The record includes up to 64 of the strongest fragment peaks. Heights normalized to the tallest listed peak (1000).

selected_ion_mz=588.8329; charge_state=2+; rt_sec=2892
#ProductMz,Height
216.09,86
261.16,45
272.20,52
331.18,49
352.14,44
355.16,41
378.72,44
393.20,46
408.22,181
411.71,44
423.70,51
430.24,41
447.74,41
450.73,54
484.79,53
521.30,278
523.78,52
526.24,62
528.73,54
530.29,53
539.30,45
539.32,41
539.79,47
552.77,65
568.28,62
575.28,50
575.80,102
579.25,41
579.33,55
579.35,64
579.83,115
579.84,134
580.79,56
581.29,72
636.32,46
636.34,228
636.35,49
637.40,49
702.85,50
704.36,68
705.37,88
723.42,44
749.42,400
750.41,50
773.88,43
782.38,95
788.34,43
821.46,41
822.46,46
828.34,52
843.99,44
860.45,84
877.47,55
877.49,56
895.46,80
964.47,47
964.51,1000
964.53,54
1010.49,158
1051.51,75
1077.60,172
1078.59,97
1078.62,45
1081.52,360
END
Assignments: 261.16 [y2] | 272.20 [a3] | 408.22 [y3] | 430.24 [y7-18^2] | 521.30 [y4] | 530.29 [y9-18^2] | 539.30 [y9^2] | 579.83 [parent-18^2] | 636.34 [y5] | 749.42 [y6] | 860.45 [y7-17] | 877.47 [y7] | 964.51 [y8] | 1077.60 [y9]
First choice: VLSQLDLFNK (very high)
PTMs: none; Molecular formula: C54H89N13O16; Calculated mass: 1175.6550 Da; Intensity explained: 46%; Cleavages seen: 8 of 9; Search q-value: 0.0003; Observed mass: 1175.651 Da; Stretches of unproven order: N9-K10

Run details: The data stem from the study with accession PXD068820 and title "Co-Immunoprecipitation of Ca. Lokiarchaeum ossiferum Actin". In terms of species, the sample is from Candidatus Lokiarchaeum ossiferum. The sample: material: formaldehyde-crosslinked cell lysate; treatment: anti-Lokiactin antibody pull-down; extract: immunoprecipitation, on-bead digest. Proteolytic enzyme: trypsin. For these measurements the instrument was timsTOF HT.